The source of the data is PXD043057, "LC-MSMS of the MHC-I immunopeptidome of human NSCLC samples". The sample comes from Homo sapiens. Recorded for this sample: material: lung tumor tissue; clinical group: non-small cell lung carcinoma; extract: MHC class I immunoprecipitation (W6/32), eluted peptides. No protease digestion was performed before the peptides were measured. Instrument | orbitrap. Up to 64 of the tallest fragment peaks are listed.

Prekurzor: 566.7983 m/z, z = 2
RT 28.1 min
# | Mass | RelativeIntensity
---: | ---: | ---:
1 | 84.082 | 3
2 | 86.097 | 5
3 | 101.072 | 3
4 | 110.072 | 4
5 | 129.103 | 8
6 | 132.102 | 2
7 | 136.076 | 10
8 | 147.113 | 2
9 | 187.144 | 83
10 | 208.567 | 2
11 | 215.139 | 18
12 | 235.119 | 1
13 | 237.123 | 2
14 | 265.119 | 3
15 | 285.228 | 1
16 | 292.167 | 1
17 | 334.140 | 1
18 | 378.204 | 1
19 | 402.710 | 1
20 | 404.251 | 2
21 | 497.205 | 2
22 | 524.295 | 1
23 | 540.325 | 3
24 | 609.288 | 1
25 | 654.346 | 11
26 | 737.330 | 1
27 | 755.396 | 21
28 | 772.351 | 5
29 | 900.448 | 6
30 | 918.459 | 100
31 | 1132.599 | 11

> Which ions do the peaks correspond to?
147.113 -> y1 +K | 404.251 -> y3 +KE | 654.346 -> y5 +SY | 755.396 -> y6 +T | 918.459 -> y7 +Y | 215.139 -> b2 +TI | 378.204 -> b3 +Y | 129.103 -> y1-18 | 900.448 -> y7-18 | 187.144 -> a2 | 1132.599 -> parent | 237.123 -> internal YT-28 | 265.119 -> internal YT | 292.167 -> internal YK | 84.082 -> Imm-K-17 | 86.097 -> Imm-L/I | 136.076 -> Imm-Y

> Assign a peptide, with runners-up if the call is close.
1. TIYTSYKEK (prob. 0.99)

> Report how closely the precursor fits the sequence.
Calculation gives m/z 566.7979, hence an error of +0.8 ppm.